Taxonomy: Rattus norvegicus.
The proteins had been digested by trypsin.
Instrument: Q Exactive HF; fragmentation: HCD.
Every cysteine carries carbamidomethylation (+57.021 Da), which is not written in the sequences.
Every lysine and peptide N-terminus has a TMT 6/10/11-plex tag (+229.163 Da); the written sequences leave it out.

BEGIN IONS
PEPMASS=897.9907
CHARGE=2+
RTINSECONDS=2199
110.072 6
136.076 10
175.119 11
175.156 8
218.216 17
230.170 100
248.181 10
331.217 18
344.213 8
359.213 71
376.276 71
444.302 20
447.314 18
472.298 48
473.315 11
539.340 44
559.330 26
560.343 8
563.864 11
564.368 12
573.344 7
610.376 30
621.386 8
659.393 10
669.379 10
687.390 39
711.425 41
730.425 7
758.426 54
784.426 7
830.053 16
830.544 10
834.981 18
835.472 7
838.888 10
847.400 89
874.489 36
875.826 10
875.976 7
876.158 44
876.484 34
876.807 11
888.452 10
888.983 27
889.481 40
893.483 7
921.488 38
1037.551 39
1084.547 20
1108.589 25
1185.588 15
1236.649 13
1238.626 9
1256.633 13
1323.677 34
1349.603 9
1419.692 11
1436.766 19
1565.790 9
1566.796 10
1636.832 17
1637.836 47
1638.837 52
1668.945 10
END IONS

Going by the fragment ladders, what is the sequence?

The neutral mass calculated from the precursor m/z 897.9907 and charge 2+ is 1793.967 Da.

y ions, from the C-terminus, starting at water plus a proton (19.018):
y1 376.276: +357.258 = K(+229.16)
y2 539.340: +163.064 = Y
y3 610.376: +71.036 = A
y4 711.425: +101.049 = T
y5 874.489: +163.064 = Y
y6 1037.551: +163.062 = Y
y7 1108.589: +71.038 = A
y8 1236.649: +128.060 = Q
y9 1323.677: +87.028 = S
y10 1436.766: +113.089 = L/I
From the final y ion to the whole peptide (MH+): 358.21 = E with the terminal +229.16

Reading the b ions from the N-terminus, with a proton (1.007) as the start:
b1 359.213: +358.206 = E with the terminal +229.16
b2 472.298: +113.085 = L/I
b3 559.330: +87.032 = S
b4 687.390: +128.060 = Q
b5 758.426: +71.036 = A
b6 921.488: +163.062 = Y
b7 1084.547: +163.059 = Y
b9 1256.633: +172.086 = a gap that could be A + T
b10 1419.692: +163.059 = Y
Gap from the last b ion to MH+ - H2O: 357.27 = K(+229.16)

The spectrum is assigned to EISQAYYTAYK, calculated mass 1793.961 Da. The steps do not tell L from I, so the letters chosen there are not shown by the ladders.

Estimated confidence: 99%
Matched peaks: 136.076 (immonium Y) | 230.170 (tag ion) | 331.217 (a1) | 359.213 (b1) | 376.276 (y1) | 444.302 (a2) | 472.298 (b2) | 539.340 (y2) | 559.330 (b3) | 610.376 (y3) | 659.393 (a4) | 669.379 (b4-H2O) | 687.390 (b4) | 711.425 (y4) | 730.425 (a5) | 758.426 (b5) | 874.489 (y5) | 888.983 (p-H2O^2+) | 889.481 (p-NH3^2+) | 921.488 (b6) | 1037.551 (y6) | 1084.547 (b7) | 1108.589 (y7) | 1236.649 (y8) | 1238.626 (b9-H2O) | 1256.633 (b9) | 1323.677 (y9) | 1419.692 (b10) | 1436.766 (y10)